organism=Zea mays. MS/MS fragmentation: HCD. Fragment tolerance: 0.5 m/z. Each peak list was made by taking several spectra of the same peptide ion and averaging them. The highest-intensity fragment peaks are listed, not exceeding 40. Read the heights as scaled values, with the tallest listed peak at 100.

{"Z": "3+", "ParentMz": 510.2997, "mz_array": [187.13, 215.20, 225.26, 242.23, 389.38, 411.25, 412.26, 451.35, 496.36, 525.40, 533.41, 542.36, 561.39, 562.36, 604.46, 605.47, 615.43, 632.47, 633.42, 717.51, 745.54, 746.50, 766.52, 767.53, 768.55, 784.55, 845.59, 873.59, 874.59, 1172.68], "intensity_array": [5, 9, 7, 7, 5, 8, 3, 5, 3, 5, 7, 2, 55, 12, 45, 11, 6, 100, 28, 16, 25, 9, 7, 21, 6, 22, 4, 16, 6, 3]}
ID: RLYQALQLEGLPK (high)
Molecular formula: C70H117N19O19; Calculated monoisotopic mass: 1527.8773 Da
Fragment annotation:
- 242.23: a(2)
- 525.40: y(5)-H2O
- 533.41: a(4)
- 561.39: b(4)
- 562.36: b(4) M+1
- 604.46: a(5)
- 615.43: b(5)-NH3
- 632.47: b(5)
- 633.42: b(5) M+1
- 717.51: a(6)
- 745.54: b(6)
- 746.50: b(6) M+1
- 766.52: y(7)-H2O
- 767.53: y(7)-NH3
- 768.55: y(7)-NH3 M+1
- 784.55: y(7)
- 845.59: a(7)
- 873.59: b(7)
- 874.59: b(7) M+1
- 1172.68: b(10)